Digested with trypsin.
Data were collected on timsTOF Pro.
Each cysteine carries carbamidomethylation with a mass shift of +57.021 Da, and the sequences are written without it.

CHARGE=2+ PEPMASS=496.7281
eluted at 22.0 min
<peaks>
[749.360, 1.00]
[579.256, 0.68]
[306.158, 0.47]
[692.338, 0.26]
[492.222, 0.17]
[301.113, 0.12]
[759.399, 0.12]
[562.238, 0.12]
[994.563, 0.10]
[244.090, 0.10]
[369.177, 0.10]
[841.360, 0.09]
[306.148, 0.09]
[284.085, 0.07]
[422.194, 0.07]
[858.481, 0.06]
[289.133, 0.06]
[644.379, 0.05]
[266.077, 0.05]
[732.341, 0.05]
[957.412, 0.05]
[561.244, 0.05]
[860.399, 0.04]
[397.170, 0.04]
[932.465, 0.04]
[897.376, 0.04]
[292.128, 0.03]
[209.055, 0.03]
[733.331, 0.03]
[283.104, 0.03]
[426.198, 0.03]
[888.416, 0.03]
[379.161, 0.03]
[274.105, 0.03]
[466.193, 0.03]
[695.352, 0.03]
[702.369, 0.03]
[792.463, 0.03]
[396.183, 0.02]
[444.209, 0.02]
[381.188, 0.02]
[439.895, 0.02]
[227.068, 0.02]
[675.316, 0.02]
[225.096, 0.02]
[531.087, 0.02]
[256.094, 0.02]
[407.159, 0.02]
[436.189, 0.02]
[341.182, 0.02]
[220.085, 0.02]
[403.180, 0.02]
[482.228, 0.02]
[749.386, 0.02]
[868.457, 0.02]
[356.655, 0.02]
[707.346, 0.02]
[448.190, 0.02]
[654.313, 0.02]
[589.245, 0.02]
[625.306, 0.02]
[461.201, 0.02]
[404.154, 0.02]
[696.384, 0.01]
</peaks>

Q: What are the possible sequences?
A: DQGLSADMR (confidence 99%)

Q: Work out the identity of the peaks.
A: 306.158 y2 | 492.222 y4 | 579.256 y5 | 692.338 y6 | 749.360 y7 | 244.090 b2 | 301.113 b3 | 289.133 y2-NH3 | 403.180 y3-H2O | 404.154 y3-NH3 | 561.244 y5-H2O | 675.316 y6-NH3 | 732.341 y7-NH3 | 860.399 y8-NH3 | 227.068 b2-NH3 | 283.104 b3-H2O | 284.085 b3-NH3 | 396.183 b4-H2O | 397.170 b4-NH3 | 256.094 internal SAD-H2O | 274.105 internal SAD

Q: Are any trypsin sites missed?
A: None were missed.

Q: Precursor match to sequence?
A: The theoretical m/z is 496.7269, which gives an error of +2.4 ppm.

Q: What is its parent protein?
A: Aminopeptidase N (pepN, P37893), residues 329 to 337.